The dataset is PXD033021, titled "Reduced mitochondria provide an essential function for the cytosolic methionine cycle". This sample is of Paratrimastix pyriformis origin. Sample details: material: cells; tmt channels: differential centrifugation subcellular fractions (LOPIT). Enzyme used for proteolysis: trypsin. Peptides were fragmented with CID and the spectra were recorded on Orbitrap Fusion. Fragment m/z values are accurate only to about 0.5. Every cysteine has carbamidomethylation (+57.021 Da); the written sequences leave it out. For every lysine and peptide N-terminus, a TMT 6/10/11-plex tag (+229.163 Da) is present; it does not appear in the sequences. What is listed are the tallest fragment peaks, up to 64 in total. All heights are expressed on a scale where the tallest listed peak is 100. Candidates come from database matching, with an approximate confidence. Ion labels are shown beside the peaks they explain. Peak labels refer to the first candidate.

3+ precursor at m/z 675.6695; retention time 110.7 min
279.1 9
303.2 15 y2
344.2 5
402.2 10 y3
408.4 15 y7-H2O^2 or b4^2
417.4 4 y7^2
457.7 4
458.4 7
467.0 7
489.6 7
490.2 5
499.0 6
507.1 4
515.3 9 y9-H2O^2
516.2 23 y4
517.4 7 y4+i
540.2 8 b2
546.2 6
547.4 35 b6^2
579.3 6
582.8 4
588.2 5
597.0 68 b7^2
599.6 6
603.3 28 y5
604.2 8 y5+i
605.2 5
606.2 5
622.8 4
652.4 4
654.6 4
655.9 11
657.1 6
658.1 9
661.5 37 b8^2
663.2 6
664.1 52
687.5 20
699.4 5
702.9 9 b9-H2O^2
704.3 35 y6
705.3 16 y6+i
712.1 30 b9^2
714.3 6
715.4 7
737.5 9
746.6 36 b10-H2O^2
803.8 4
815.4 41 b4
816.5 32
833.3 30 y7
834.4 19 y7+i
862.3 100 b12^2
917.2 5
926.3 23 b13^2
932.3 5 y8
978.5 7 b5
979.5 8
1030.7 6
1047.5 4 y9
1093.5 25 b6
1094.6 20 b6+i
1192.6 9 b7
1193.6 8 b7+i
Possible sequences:
  YFFQYDVETSNVQR (confident, 99%)
Formula: C90[13C]4H134N21[15N]O28 | Explained intensity: 70% | Bonds covered: 11 of 13 | Residues the ladder does not order: Y1-F2, F3-Q4